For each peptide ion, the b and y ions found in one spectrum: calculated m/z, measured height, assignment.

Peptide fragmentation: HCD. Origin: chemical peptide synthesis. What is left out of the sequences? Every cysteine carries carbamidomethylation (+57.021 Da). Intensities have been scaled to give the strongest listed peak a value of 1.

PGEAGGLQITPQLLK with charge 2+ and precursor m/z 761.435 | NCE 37
147.1128 ... 0.230 <y1> / 155.0815 ... 0.500 <b2> / 260.1969 ... 0.180 <y2> / 284.1241 ... 0.710 <b3> /
355.1612 ... 0.300 <b4> / 373.2809 ... 0.220 <y3> / 412.1827 ... 0.050 <b5> / 469.2041 ... 0.090 <b6> /
501.3395 ... 0.050 <y4> / 582.2882 ... 0.150 <b7> / 598.3923 ... 1.000 <y5> / 699.4399 ... 0.340 <y6> /
710.3468 ... 0.290 <b8> / 812.5240 ... 0.190 <y7> / 823.4308 ... 0.170 <b9> / 924.4785 ... 0.200 <b10> /
940.5826 ... 0.110 <y8> / 1053.6666 ... 0.050 <y9> / 1110.6881 ... 0.070 <y10> / 1149.5898 ... 0.110 <b12> /
1167.7096 ... 0.150 <y11> / 1238.7467 ... 0.100 <y12> / 1262.6740 ... 0.010 <b13> / 1367.7893 ... 0.030 <y13> /
1424.8108 ... 0.060 <y14>

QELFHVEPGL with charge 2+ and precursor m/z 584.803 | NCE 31
132.1019 ... 0.100 <y1> / 189.1234 ... 0.110 <y2> / 258.1085 ... 0.080 <b2> / 286.1761 ... 1.000 <y3> /
371.1925 ... 0.050 <b3> / 415.2187 ... 0.030 <y4> / 519.2562 ... 0.020 <b9 2+> / 651.3461 ... 0.020 <y6> /
655.3198 ... 0.070 <b5> / 754.3882 ... 0.080 <b6> / 798.4145 ... 0.020 <y7> / 883.4308 ... 0.140 <b7> /
911.4985 ... 0.050 <y8> / 1037.5051 ... 0.020 <b9> / 1040.5411 ... 0.020 <y9>

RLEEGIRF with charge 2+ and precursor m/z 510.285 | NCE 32
166.0863 ... 0.280 <y1> / 270.1924 ... 0.100 <b2> / 322.1874 ... 0.060 <y2> / 399.2350 ... 0.420 <b3> /
427.7458 ... 1.000 <b7 2+> / 492.2929 ... 0.590 <y4> / 528.2776 ... 0.610 <b4> / 585.2991 ... 0.800 <b5> /
621.3355 ... 0.380 <y5> / 698.3832 ... 0.850 <b6> / 750.3781 ... 0.510 <y6> / 863.4622 ... 0.610 <y7>

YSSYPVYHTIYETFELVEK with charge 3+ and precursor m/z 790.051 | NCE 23
147.1128 ... 0.020 <y1> / 251.1026 ... 0.340 <b2> / 276.1554 ... 0.020 <y2> / 338.1347 ... 0.060 <b3> /
375.2238 ... 0.020 <y3> / 488.3079 ... 0.020 <y4> / 501.1980 ... 0.080 <b4> / 549.7482 ... 0.020 <b9 2+> /
579.2899 ... 0.040 <y9 2+> / 606.2902 ... 0.040 <b10 2+> / 617.3505 ... 0.030 <y5> / 687.8219 ... 0.020 <b11 2+> /
752.3432 ... 0.030 <b12 2+> / 754.8852 ... 0.040 <y12 2+> / 764.4189 ... 0.050 <y6> / 802.8670 ... 0.020 <b13 2+> /
836.4169 ... 0.040 <y13 2+> / 865.4666 ... 0.070 <y7> / 885.9510 ... 0.030 <y14 2+> / 934.4775 ... 1.000 <y15 2+> /
994.5092 ... 0.060 <y8> / 1016.0091 ... 0.140 <y16 2+> / 1059.5251 ... 0.590 <y17 2+> / 1103.0411 ... 0.210 <y18 2+> /
1157.5725 ... 0.100 <y9> / 1211.5731 ... 0.020 <b10> / 1270.6565 ... 0.020 <y10> / 1371.7042 ... 0.020 <y11>

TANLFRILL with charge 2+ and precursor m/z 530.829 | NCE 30
132.1019 ... 0.120 <y1> / 173.0921 ... 0.500 <b2> / 245.1860 ... 0.110 <y2> / 287.1350 ... 0.280 <b3> /
352.1979 ... 0.160 <b6 2+> / 400.2191 ... 0.080 <b4> / 408.7400 ... 0.070 <b7 2+> / 465.2820 ... 0.010 <b8 2+> /
514.3712 ... 0.150 <y4> / 661.4396 ... 0.700 <y5> / 703.3886 ... 0.130 <b6> / 774.5236 ... 0.380 <y6> /
816.4727 ... 0.300 <b7> / 888.5665 ... 1.000 <y7> / 929.5567 ... 0.110 <b8> / 959.6036 ... 0.080 <y8>

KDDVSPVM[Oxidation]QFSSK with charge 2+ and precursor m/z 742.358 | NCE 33
147.1128 ... 0.211 <y1> / 234.1448 ... 0.352 <y2> / 244.1292 ... 0.549 <b2> / 321.1768 ... 0.437 <y3> /
359.1561 ... 0.563 <b3> / 371.1925 ... 0.028 <b7 2+> / 444.7102 ... 0.056 <b8 2+> / 458.2245 ... 0.352 <b4> /
468.2453 ... 0.296 <y4> / 470.2339 ... 0.070 <y8 2+> / 508.7395 ... 0.028 <b9 2+> / 545.2566 ... 0.479 <b5> /
596.3038 ... 0.183 <y5> / 642.3093 ... 0.113 <b6> / 741.3777 ... 0.197 <b7> / 743.3392 ... 0.197 <y6> /
842.4077 ... 0.070 <y7> / 888.4131 ... 0.085 <b8> / 939.4604 ... 1.000 <y8> / 1016.4717 ... 0.099 <b9> /
1026.4924 ... 0.761 <y9> / 1125.5609 ... 0.169 <y10> / 1163.5402 ... 0.056 <b10> / 1240.5878 ... 0.211 <y11> /
1250.5721 ... 0.042 <b11> / 1337.6042 ... 0.056 <b12> / 1355.6147 ... 0.268 <y12>

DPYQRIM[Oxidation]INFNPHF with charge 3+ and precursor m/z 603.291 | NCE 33
166.0863 ... 0.430 <y1> / 213.0870 ... 0.530 <b2> / 303.1452 ... 0.500 <y2> / 330.6586 ... 0.130 <b5 2+> /
331.1583 ... 0.080 <y5 2+> / 376.1503 ... 0.160 <b3> / 387.2007 ... 0.090 <b6 2+> / 400.1979 ... 1.000 <y3> /
444.7218 ... 0.020 <y7 2+> / 460.7184 ... 0.170 <b7 2+> / 504.2089 ... 0.020 <b4> / 514.2408 ... 0.100 <y4> /
517.2604 ... 0.130 <b8 2+> / 574.2819 ... 0.080 <b9 2+> / 574.7815 ... 0.050 <y9 2+> / 647.8161 ... 0.090 <b10 2+> /
652.8320 ... 0.200 <y10 2+> / 660.3100 ... 0.090 <b5> / 661.3093 ... 0.190 <y5> / 716.8613 ... 0.450 <y11 2+> /
773.3940 ... 0.080 <b6> / 775.3522 ... 0.170 <y6> / 798.3930 ... 0.520 <y12 2+> / 846.9194 ... 0.030 <y13 2+> /
888.4363 ... 0.100 <y7> / 920.4294 ... 0.060 <b7> / 1033.5135 ... 0.130 <b8>

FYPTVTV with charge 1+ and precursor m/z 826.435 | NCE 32
219.1339 ... 0.190 <y2> / 311.1390 ... 0.330 <b2> / 318.2024 ... 0.130 <y3> / 408.1918 ... 0.030 <b3> /
419.2500 ... 0.040 <y4> / 509.2395 ... 0.060 <b4> / 516.3028 ... 1.000 <y5> / 608.3079 ... 0.050 <b5> /
679.3661 ... 0.060 <y6> / 709.3555 ... 0.020 <b6>

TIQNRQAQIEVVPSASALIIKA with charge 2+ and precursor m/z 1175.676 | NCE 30
218.1499 ... 0.333 <y2> / 331.2340 ... 0.217 <y3> / 444.3181 ... 0.117 <y4> / 557.4021 ... 0.067 <y5> /
613.3416 ... 0.050 <b5> / 628.4392 ... 0.033 <y6> / 641.3491 ... 0.367 <b11 2+> / 690.8834 ... 0.200 <b12 2+> /
741.4002 ... 0.033 <b6> / 812.4373 ... 0.033 <b7> / 818.4443 ... 0.033 <b15 2+> / 861.9603 ... 0.033 <b16 2+> /
897.4789 ... 0.083 <b17 2+> / 940.4959 ... 0.083 <b8> / 954.0209 ... 0.100 <b18 2+> / 970.5931 ... 0.350 <y10> /
1010.5629 ... 0.067 <b19 2+> / 1053.5800 ... 0.133 <b9> / 1067.1050 ... 0.017 <b20 2+> / 1069.6616 ... 0.050 <y11> /
1168.7300 ... 0.017 <y12> / 1182.6226 ... 0.167 <b10> / 1281.6909 ... 0.250 <b11> / 1297.7726 ... 0.033 <y13> /
1380.7594 ... 1.000 <b12> / 1635.8813 ... 0.033 <b15> / 1793.9504 ... 0.033 <b17> / 1907.0345 ... 0.033 <b18>

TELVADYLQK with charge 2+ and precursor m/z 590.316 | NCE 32
147.1128 ... 0.040 <y1> / 231.0975 ... 1.000 <b2> / 275.1714 ... 0.120 <y2> / 344.1816 ... 0.310 <b3> /
388.2554 ... 0.080 <y3> / 443.2500 ... 0.020 <b4> / 551.3188 ... 0.140 <y4> / 666.3457 ... 0.100 <y5> /
737.3828 ... 0.460 <y6> / 836.4512 ... 0.310 <y7> / 949.5353 ... 0.300 <y8> / 1078.5779 ... 0.010 <y9>

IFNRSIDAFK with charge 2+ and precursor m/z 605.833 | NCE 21
147.1128 ... 0.370 <y1> / 261.1598 ... 0.040 <b2> / 294.1812 ... 0.190 <y2> / 365.2183 ... 0.900 <y3> /
459.2456 ... 0.060 <b8 2+> / 475.7563 ... 0.030 <y8 2+> / 480.2453 ... 0.070 <y4> / 532.7798 ... 0.040 <b9 2+> /
549.2905 ... 0.090 <y9 2+> / 731.4199 ... 0.090 <b6> / 846.4468 ... 1.000 <b7> / 917.4839 ... 0.290 <b8> /
950.5054 ... 0.050 <y8> / 1064.5524 ... 0.460 <b9>

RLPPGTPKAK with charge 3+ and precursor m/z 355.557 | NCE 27
147.1128 ... 0.090 <y1> / 184.1263 ... 0.120 <b3 2+> / 218.1499 ... 0.110 <y2> / 222.1525 ... 0.250 <y4 2+> /
232.6526 ... 0.040 <b4 2+> / 261.1634 ... 0.040 <b5 2+> / 270.1924 ... 1.000 <b2> / 311.6872 ... 0.030 <b6 2+> /
346.2449 ... 0.080 <y3> / 349.7134 ... 0.030 <y7 2+> / 367.2452 ... 0.130 <b3> / 398.2398 ... 0.070 <y8 2+> /
443.2976 ... 0.700 <y4> / 459.7796 ... 0.120 <b9 2+> / 521.3195 ... 0.670 <b5> / 544.3453 ... 0.060 <y5> /
601.3668 ... 0.200 <y6> / 622.3671 ... 0.080 <b6> / 698.4196 ... 0.160 <y7>